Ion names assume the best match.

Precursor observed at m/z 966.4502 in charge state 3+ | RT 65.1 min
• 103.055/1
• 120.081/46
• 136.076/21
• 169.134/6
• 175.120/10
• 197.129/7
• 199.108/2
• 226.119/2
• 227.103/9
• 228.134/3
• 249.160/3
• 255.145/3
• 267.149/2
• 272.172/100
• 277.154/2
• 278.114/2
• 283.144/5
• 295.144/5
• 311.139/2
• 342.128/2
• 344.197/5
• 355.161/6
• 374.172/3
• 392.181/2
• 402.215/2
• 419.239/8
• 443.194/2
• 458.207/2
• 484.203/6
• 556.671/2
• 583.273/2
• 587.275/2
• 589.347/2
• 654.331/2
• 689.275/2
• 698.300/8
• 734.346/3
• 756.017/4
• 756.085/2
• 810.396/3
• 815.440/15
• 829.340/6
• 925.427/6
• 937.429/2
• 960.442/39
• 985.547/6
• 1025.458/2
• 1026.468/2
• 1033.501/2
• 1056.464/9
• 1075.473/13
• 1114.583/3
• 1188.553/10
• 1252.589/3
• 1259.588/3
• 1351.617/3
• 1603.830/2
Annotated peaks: F immonium at 120.081, Y immonium at 136.076, y1 at 175.120, internal PE-CO at 199.108, internal PQ at 226.119, internal PE at 227.103, b2 at 228.134, internal YI-CO at 249.160, y2-NH3 at 255.145, internal FF-CO at 267.149, y2 at 272.172, internal YI at 277.154, internal FY-CO at 283.144, internal FF at 295.144, internal FY at 311.139, internal DPE at 342.128, internal PVF at 344.197, internal PQE at 355.161, internal PEF at 374.172, internal YID at 392.181, internal VDMP at 443.194, internal FFY at 458.207, internal PQEE at 484.203, internal PQEEV at 583.273, y5 at 587.275, internal PVFFY at 654.331, internal PEFAED at 689.275, internal PQEEVD at 698.300, y6 at 734.346, b7 at 810.396, b8 at 925.427, y8 at 960.442, b9 at 1056.464, y9 at 1075.473, y10 at 1188.553, b11 at 1252.589, y11 at 1351.617
Plausible peptides: {"LNPQEEVDMPVFFYIDPEFAEDPR": "almost certain, 99%"}
Modifications: none
Mass error: +0.8 ppm
Explained intensity: 82%
Bonds covered: 13 of 23
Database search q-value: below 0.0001
Protein: Cytochrome c oxidase assembly protein COX11, mitochondrial (COX11, Q9Y6N1)
Position in protein: 225-248
Organism: Homo sapiens
Precursor neutral mass: 2896.329 Da
Further peaks fit a co-eluting peptide: VPYPVFESNPEFLYVEGLPEGIPFR (3+), giving b2 at 197.129, y3 at 419.239, y5 at 589.347, y7 at 815.440, y9 at 985.547, b9 at 1033.501, y10 at 1114.583, b11 at 1259.588

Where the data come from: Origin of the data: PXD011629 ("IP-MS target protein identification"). Experimental condition: material: SDS-PAGE gel band of immunoprecipitate; treatment: immunoprecipitation with monoclonal antibody; extract: antibody pull-down, in-gel digest. The enzyme used for digestion was trypsin. MS2 fragmentation method: HCD.